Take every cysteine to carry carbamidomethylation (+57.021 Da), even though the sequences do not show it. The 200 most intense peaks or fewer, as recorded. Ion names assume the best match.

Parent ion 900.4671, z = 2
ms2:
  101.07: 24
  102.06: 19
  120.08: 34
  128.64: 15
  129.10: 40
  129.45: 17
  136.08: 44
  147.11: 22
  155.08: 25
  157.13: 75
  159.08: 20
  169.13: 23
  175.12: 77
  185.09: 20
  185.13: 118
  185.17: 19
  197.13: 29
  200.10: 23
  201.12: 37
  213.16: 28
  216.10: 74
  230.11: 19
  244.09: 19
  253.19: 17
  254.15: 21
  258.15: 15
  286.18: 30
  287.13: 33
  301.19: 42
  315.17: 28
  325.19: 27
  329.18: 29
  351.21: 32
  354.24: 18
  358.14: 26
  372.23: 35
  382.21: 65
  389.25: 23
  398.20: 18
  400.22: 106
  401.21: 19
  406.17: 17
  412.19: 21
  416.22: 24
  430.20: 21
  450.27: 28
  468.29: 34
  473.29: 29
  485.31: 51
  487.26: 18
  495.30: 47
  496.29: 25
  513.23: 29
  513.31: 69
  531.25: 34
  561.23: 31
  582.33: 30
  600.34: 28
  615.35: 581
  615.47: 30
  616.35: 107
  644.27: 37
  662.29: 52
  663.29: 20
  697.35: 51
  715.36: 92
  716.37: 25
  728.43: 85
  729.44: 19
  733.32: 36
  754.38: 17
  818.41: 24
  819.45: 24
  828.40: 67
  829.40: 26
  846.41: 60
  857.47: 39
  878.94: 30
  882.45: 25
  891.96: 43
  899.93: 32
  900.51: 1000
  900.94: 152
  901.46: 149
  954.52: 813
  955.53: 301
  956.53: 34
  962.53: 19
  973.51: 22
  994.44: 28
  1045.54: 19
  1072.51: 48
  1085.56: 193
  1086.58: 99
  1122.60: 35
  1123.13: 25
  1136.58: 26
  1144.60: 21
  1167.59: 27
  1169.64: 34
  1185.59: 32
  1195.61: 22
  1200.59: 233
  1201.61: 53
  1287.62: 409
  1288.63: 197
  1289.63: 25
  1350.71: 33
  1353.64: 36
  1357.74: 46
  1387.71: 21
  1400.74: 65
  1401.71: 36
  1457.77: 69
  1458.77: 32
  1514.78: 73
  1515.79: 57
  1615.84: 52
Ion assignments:
mz,ion
102.06,imm E
157.13,a2+
159.08,internal TG
175.12,y1+
185.13,b2+
201.12,internal LS
216.10,internal TGG
258.15,internal GLS
286.18,b3+
315.17,internal GGLS
325.19,b4-H2O+
329.18,internal LTGG
372.23,y3-NH3+
382.21,b5-H2O+
389.25,y3+
400.22,b5+
495.30,b6-H2O+
513.31,b6+
582.33,b7-H2O+
600.34,b7+
615.35,y5+
616.35,y5+ iso1
697.35,b8-H2O+
715.36,b8+
716.37,b8+ iso1
728.43,y6+
818.41,a9+
828.40,b9-H2O+
846.41,b9+
857.47,y7+
891.96,precursor-NH3++
954.52,y8+
955.53,y8+ iso1
956.53,y8+ iso2
1072.51,b11+
1085.56,y9+
1167.59,b12-H2O+
1185.59,b12+
1200.59,y10+
1287.62,y11+
1288.63,y11+ iso1
1289.63,y11+ iso2
1400.74,y12+
1514.78,y14+
1515.79,y14+ iso1
Best candidate: ALTGGLSDMPEIPETLR
Match probability: 99%
Could also be: none
Theoretical neutral mass: 1798.9135 Da | Mass error: +3.4 ppm | Intensity explained: 58% | Backbone bonds with an ion: 12 of 16 | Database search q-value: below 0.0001 | Order not fixed by the main ion series: A1-L2, P13-E14, T15-L16

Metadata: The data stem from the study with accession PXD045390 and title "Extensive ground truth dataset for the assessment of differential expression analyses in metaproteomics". Digestion enzyme: trypsin. Mass spectrometer Orbitrap Exploris 480, fragmentation HCD.